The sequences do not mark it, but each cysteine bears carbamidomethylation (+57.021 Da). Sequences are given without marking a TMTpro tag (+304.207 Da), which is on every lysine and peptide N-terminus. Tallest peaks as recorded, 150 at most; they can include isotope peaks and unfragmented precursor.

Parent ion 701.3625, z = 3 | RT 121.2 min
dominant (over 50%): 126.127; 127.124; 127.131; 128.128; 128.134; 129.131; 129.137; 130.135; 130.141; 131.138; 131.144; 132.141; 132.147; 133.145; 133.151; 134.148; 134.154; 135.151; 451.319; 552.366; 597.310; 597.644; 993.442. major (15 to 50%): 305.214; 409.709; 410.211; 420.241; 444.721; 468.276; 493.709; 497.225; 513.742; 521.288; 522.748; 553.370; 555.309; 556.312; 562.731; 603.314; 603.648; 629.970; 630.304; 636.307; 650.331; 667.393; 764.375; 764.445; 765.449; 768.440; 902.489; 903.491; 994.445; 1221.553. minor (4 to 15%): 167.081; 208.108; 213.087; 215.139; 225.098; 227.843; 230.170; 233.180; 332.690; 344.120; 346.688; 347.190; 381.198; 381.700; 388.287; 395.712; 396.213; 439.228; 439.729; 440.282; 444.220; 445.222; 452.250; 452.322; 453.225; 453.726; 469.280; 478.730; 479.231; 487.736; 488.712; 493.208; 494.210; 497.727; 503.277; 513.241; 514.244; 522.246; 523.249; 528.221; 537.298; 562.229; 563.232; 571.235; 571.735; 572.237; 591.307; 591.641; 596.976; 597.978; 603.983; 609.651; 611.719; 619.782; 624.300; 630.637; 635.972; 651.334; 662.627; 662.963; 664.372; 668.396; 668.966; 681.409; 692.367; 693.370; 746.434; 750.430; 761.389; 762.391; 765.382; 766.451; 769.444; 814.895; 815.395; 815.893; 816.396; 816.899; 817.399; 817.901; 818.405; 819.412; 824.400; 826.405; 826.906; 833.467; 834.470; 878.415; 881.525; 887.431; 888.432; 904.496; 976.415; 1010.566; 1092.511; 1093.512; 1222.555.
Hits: {"N[+0.9840]TENNDVEISETK": 0.99}
PTMs: deamidation on N1
Precursor error: -0.7 ppm
Explained intensity: 61%
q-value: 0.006
Order not shown by the fragments: none
Peak assignments: reporter ion (128.134), reporter ion (134.148), reporter ion (129.137), reporter ion (135.151), reporter ion (132.141), reporter ion (132.147), reporter ion (131.138), reporter ion (133.145), reporter ion (130.141), reporter ion (126.127), y2 (552.366), reporter ion (127.131), reporter ion (131.144), reporter ion (130.135), reporter ion (133.151), reporter ion (129.131), reporter ion (134.154), reporter ion (128.128), y1 (451.319), reporter ion (127.124), b6 (993.442), y4 (768.440), b3 (650.331), y2 13C (553.370), b2 (521.288), b1 (420.241), b6 13C (994.445), tag ion (305.214), b4 (764.375), b8 (1221.553), y3 (681.409), y1 13C (452.322), y4 13C (769.444), b7 (1092.511), y5 (881.525), b8 13C (1222.555), y4-H2O (750.430), y6 (1010.566), b5 (878.415), b2-H2O (503.277), b4 13C (765.382), b3 13C (651.334), b6-NH3 (976.415), internal-NND (344.120), b7 13C (1093.512)

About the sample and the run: Sampled organism(s): Homo sapiens. Experimental condition: method: TMTpro 18-plex, Orbitrap HCD MS2. The digesting enzyme was trypsin. The fragmentation method was HCD.